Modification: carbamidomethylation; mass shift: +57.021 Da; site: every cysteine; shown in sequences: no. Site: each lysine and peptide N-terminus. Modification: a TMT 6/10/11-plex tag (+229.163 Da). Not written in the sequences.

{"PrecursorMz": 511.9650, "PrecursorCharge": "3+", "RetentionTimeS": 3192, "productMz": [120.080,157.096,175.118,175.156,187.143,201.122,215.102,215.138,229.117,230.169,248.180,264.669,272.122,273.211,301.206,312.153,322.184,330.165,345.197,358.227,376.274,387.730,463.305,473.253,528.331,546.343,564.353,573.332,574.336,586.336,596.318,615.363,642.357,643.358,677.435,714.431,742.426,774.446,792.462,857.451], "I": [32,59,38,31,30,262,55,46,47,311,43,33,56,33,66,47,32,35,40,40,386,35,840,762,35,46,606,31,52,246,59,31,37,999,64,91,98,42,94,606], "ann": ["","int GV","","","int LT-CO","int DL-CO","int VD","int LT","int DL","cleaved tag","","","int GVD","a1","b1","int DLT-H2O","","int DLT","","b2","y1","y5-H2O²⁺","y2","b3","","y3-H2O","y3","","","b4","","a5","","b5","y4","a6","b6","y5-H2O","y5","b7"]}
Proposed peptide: AGDLGVDLTSK
ID confidence: secure, 99%
Alternatives: -
Modifications: only the fixed ones
Theoretical neutral mass: 1532.8816 Da
Mass error: -5.5 ppm
Stretches of unproven order: none

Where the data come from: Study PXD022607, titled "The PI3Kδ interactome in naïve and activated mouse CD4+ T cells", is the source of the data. Source organism: Mus musculus. Sample details: material: CD4+ T cell blasts; extract: streptavidin affinity purification; mixed: p110δ-AviTag vs control pull-down, unstimulated vs TCR-stimulated. The proteins underwent trypsin digestion. MS instrument: Q Exactive Plus | fragmentation: HCD.